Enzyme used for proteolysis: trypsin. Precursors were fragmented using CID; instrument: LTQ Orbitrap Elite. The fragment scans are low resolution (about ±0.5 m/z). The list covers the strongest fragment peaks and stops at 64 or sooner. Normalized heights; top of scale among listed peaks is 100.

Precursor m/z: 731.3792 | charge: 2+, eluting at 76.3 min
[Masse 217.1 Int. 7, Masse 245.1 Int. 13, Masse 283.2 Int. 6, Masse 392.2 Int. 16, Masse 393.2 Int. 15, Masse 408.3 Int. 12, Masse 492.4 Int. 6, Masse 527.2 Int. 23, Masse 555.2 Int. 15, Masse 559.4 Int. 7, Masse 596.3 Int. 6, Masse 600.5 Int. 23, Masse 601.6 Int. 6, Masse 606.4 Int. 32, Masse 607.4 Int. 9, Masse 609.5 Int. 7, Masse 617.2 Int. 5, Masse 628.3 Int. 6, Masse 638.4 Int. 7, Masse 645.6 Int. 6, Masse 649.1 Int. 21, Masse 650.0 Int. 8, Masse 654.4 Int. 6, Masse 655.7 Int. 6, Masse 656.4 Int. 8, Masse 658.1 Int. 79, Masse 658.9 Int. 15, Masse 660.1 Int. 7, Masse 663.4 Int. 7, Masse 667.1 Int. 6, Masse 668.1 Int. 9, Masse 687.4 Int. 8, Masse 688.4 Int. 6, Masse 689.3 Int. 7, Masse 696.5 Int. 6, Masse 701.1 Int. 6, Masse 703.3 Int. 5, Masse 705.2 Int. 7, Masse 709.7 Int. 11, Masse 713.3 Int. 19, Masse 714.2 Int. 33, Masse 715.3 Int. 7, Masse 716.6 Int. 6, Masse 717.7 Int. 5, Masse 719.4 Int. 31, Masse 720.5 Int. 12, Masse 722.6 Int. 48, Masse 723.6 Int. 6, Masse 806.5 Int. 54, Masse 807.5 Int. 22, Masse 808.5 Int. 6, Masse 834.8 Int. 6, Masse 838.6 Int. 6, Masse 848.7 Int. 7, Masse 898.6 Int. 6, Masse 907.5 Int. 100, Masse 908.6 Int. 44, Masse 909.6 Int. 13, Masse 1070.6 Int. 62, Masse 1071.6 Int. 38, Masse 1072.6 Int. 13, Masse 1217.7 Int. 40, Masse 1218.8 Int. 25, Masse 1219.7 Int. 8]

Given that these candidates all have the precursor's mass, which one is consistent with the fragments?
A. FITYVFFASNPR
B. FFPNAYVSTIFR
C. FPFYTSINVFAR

Best fit: C

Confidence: 99%
Peak assignments: 217.1 a2 | 245.1 b2 | 392.2 b3 | 393.2 y3 | 492.4 y4 | 527.2 a4 | 555.2 b4 | 600.5 y10-H2O^2 | 606.4 y5 | 607.4 y5+i | 609.5 y10^2 | 628.3 a5 | 638.4 b5-H2O | 649.1 y11-H2O^2 | 656.4 b5 | 658.1 y11^2 | 719.4 y6 | 720.5 y6+i | 722.6 p-H2O^2 | 806.5 y7 | 807.5 y7+i | 838.6 b7-H2O | 907.5 y8 | 908.6 y8+i | 1070.6 y9 | 1071.6 y9+i | 1217.7 y10 | 1218.8 y10+i